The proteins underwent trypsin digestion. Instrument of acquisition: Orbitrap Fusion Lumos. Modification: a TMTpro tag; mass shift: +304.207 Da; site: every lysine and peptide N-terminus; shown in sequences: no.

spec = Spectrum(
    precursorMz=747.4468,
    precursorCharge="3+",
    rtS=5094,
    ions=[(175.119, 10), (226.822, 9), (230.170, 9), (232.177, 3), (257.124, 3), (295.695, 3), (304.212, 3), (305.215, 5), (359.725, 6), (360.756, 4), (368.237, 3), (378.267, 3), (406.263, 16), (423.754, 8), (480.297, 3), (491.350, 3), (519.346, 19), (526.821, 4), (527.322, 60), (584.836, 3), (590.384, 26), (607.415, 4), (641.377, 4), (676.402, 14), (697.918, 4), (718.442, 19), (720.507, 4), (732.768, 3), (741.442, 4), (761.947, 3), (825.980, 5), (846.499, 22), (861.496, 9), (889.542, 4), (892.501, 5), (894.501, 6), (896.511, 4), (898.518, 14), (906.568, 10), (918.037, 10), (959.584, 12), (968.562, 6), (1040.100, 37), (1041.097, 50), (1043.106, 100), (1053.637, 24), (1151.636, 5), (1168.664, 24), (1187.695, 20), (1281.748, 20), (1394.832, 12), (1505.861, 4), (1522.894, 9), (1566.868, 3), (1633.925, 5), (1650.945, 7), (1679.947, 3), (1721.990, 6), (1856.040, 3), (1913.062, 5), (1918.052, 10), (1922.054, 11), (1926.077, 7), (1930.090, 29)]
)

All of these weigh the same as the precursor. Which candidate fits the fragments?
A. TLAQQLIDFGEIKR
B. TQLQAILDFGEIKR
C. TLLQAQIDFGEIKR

A = TLAQQLIDFGEIKR. Matched b and y ions stand at 28 for A, 20 for B and 20 for C.

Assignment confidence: 0.99
Interpreted peaks:
y1+	175.119
int. QQ	257.124
y2++	304.212
whole tag	305.215
y3++	360.756
a1+	378.267
b1+	406.263
a2+	491.350
b2+	519.346
y6++	527.322
y7++	584.836
b3+	590.384
y2+	607.415
y8++	641.377
y9++	697.918
b4+	718.442
y3+	720.507
p-H2O+++	741.442
y10++	761.947
y11++	825.980
b5+	846.499
y12++	861.496
y5-NH3+	889.542
y5+	906.568
y13++	918.037
b6+	959.584
y6+	1053.637
y7-NH3+	1151.636
y7+	1168.664
b8+	1187.695
y8+	1281.748
y9+	1394.832
y10-NH3+	1505.861
y10+	1522.894
y11+	1650.945
y12+	1721.990